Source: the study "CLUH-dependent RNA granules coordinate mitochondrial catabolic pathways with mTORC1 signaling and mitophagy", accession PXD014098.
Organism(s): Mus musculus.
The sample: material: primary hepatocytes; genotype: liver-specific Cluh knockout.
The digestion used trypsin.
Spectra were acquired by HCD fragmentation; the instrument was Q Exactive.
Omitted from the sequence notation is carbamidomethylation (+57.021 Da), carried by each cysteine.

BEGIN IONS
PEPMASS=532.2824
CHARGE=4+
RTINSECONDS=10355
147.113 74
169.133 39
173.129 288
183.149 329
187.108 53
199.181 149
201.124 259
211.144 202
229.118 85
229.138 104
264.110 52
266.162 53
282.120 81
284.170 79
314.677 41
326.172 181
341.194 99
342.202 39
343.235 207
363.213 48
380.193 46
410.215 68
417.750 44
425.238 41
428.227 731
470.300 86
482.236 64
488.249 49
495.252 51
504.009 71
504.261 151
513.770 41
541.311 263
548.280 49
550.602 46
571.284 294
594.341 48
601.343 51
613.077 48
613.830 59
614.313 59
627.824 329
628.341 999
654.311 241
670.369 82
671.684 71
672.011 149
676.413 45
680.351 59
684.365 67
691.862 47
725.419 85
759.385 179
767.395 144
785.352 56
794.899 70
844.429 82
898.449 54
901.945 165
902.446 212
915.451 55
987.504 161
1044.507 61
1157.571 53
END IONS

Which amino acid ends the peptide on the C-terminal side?
The residue is lysine (K).

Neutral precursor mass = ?
2125.100 Da; that is (m/z − 1.00728) times 4.

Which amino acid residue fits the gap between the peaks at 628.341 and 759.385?
For a gap of 131.044, the match is methionine (M), with residue mass 131.040.

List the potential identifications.
1. IPLDVNDMKIDLMSISGHK (99%)

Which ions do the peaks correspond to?
  628.341 y6
  428.227 y4
  627.824 b11++
  183.149 a2
  173.129 int. SI-CO
  541.311 y5
  201.124 int. SI
  654.311 int. PLDVND
  902.446 y16++ 13C
  211.144 b2
  326.172 int. PLD
  759.385 y7
  901.945 y16++
  987.504 y9
  504.261 y18++++ 13C
  767.395 b7
  341.194 y3
  470.300 int. KIDL
  229.118 int. LD
  844.429 y15++
  282.120 int. SGH
  284.170 y2
  147.113 y1
  504.009 y18++++
  671.684 y18+++
  794.899 y14++
  410.215 y4-H2O
  684.365 b12++
  680.351 y12++
  898.449 b8
  266.162 y2-H2O
  264.110 int. SGH-H2O
  380.193 y7++
  314.677 y6++
  425.238 int. PLDV
  513.770 b9++
  342.202 int. IDL